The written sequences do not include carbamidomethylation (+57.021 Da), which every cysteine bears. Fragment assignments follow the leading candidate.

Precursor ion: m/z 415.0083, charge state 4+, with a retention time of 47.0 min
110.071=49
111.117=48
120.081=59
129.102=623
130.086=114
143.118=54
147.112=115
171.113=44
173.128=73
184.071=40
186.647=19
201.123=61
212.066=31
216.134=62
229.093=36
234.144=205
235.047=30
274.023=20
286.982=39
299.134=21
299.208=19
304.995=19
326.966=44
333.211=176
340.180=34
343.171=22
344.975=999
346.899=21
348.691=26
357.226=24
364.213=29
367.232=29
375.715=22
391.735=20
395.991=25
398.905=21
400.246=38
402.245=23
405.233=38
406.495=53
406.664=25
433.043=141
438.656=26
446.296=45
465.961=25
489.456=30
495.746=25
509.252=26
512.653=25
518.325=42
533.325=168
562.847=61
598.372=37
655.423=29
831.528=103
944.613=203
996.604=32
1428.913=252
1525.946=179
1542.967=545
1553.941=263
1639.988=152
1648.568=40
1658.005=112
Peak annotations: y1 +K = 147.112; y2 +S = 234.144; y3 +V = 333.211; y4 +L = 446.296; y5 +S = 533.325; y8 +GLK = 831.528; y9 +L = 944.613; y13 = 1428.913; y14 +N = 1542.967; b2 +NN = 229.093; b10++ = 562.847; y1-H2O = 129.102; y1-NH3 = 130.086; y2-H2O = 216.134; y14-NH3 = 1525.946; b2-NH3 = 212.066; b6-NH3++ = 348.691; b7-NH3++ = 405.233; int(KLG) = 299.208; int(SRI) = 357.226
Ranking: {"NNSRIKLGLKSLVSK": "tentative, 50%", "NNSRIKLGIKSLVSK": "tentative, 50%"}

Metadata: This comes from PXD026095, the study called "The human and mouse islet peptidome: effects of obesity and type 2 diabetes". The study's record names Homo sapiens and Mus musculus. The peptides under study were measured in the absence of a protease digestion step. MS instrument: Q Exactive.